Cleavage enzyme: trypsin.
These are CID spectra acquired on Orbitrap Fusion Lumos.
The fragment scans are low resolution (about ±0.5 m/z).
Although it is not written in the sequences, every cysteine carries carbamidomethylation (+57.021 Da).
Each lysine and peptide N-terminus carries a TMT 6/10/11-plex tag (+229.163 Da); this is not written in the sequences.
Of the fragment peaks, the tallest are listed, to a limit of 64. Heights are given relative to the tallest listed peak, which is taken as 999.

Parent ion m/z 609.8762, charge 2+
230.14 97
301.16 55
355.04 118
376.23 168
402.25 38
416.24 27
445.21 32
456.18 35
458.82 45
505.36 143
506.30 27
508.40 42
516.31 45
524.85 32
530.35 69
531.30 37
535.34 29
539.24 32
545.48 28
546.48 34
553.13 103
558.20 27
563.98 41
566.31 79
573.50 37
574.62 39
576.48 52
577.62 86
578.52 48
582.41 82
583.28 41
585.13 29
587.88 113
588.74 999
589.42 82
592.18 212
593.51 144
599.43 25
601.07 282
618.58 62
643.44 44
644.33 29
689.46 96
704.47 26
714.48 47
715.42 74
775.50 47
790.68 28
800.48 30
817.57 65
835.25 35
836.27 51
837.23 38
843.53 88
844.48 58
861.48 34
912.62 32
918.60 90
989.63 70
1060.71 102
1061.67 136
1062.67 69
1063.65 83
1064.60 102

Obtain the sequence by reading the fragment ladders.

Given a precursor m/z of 609.8762 and a charge of 2+, the neutral mass equals 1217.738 Da.

y series, reading in from the C-terminus, initial value water plus a proton (19.018):
y1 376.23: +357.21 = K(+229.16)
y2 505.36: +129.13 = E
y3 618.58: +113.22 = L/I
y4 689.46: +70.88 = A
y5 817.57: +128.11 = Q
y6 918.60: +101.03 = T
Last y ion to MH+: 300.15 = A with the terminal +229.16

Reading from the N-terminal end, the b series starts at a proton (1.007):
b1 301.16: +300.15 = A with the terminal +229.16
b2 402.25: +101.09 = T
b3 530.35: +128.10 = Q
b5 714.48: +184.13 = a gap (could be A + L/I, or P + S, in either order)
b6 843.53: +129.05 = E
Subtracting water and the last b ion from MH+: 357.20 = K(+229.16)

The peptide assignment is ATQALEK, for which the calculated mass is 1217.739 Da. The mass differences alone cannot distinguish L from I.

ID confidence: 99%
Annotation:
601.07 → p-H2O^2
376.23 → y1
505.36 → y2
689.46 → y4
918.60 → y6
843.53 → b6
530.35 → b3
817.57 → y5
618.58 → y3
844.48 → b6 iso1
301.16 → b1
714.48 → b5
402.25 → b2
800.48 → y5-NH3
506.30 → y2 iso1